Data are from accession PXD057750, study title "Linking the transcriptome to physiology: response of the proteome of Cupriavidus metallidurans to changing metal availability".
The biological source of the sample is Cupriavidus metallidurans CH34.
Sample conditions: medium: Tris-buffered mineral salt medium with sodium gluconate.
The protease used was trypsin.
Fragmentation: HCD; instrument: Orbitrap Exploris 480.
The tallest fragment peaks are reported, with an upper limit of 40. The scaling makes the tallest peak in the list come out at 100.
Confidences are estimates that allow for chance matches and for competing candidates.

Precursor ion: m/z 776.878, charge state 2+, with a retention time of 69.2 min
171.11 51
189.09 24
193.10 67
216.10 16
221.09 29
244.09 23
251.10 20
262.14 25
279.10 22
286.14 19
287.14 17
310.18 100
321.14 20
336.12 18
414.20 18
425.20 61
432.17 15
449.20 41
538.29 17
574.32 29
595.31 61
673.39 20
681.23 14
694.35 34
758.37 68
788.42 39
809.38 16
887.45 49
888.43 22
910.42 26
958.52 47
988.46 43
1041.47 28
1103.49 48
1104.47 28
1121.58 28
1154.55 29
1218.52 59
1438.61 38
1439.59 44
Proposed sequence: TSDQYAVDVGAAIDK, 99%
Molecular formula: C66H105N17O26; Calculated mass: 1551.7417 Da; Intensity explained: 17%; Cleavages seen: 7 of 14; From protein: AB hydrolase-1 domain-containing protein (Rmet_2691, Q1LJW2); Protein positions: 119-133; Species: Cupriavidus metallidurans; Observed mass: 1551.741 Da; Order not shown by the fragments: T1-S2, D3-Q4, A6-V7, G10-I13, D14-K15
Interpreted peaks:
- b_2, 189.09
- y_2, 262.14
- b_4, 432.17
- y_6, 574.32
- y_7, 673.39
- y_8, 788.42
- y_10, 958.52
- y_11, 1121.58